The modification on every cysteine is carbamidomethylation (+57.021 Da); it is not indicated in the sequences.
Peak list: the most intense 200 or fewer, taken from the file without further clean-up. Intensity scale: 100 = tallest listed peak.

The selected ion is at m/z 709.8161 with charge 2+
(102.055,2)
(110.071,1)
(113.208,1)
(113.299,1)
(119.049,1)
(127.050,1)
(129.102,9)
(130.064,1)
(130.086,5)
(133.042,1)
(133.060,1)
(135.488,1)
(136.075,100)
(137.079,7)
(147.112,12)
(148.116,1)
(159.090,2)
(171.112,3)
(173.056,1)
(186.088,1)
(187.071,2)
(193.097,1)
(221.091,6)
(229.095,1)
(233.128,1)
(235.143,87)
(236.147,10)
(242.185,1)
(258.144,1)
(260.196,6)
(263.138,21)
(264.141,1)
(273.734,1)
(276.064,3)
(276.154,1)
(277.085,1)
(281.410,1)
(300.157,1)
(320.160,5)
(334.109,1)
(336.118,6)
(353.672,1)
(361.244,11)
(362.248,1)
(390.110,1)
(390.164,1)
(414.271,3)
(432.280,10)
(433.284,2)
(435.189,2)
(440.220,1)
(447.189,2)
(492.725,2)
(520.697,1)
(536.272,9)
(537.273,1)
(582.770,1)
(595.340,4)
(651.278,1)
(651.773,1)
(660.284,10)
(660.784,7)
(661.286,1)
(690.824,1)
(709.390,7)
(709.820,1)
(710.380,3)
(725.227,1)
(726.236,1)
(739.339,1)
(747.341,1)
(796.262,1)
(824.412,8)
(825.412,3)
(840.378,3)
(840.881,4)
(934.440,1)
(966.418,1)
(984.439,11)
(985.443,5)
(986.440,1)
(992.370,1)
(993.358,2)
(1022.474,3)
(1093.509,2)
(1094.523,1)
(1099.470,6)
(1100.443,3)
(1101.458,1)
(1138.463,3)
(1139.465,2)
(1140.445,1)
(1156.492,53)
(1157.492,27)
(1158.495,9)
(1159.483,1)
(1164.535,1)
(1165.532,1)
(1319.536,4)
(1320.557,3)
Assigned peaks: y1-H2O+ at 129.102; y1-NH3+ at 130.086; immonium C(cam) at 133.042; immonium Y at 136.075; immonium Y isotope at 137.079; y1+ at 147.112; y1+ isotope at 148.116; GD internal at 173.056; YG-CO internal at 193.097; YG internal at 221.091; a2+ at 235.143; a2+ isotope at 236.147; y2-H2O+ at 242.185; y2+ at 260.196; b2+ at 263.138; b2+ isotope at 264.141; DC internal at 276.064; b3+ at 320.160; YGD internal at 336.118; y3+ at 361.244; y3+ isotope at 362.248; CDN internal at 390.110; y4-H2O+ at 414.271; y4+ at 432.280; y4+ isotope at 433.284; b4+ at 435.189; y8++ at 492.725; y5+ at 595.340; y11-H2O++ at 651.278; y11-NH3++ at 651.773; y11++ at 660.284; y11++ isotope at 660.784; y11++ 2nd isotope at 661.286; precursor++ at 709.820; y7+ at 824.412; y7+ isotope at 825.412; y8+ at 984.439; y8+ isotope at 985.443; y8+ 2nd isotope at 986.440; y9+ at 1099.470; y10+ at 1156.492; y10+ isotope at 1157.492; y10+ 2nd isotope at 1158.495
What it could be:
1) VYGDCDNYATLK (0.99)
Formula: C61H91N15O22S; Monoisotopic mass: 1417.6184 Da; Precursor error: -0.5 ppm; Explained intensity: 82%; Source protein: U5 small nuclear ribonucleoprotein 40 kDa protein (SNRNP40, Q96DI7); Organism: Homo sapiens; Neutral mass: 1417.618 Da

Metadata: Origin (species): Homo sapiens. The sample: strain: K562; treatment: none (nuclear proteome); extract: nuclear extract, FASP digest; method: label-free, SAX fractionation; fraction: SAX pH 6. Note that fragmentation was by HCD.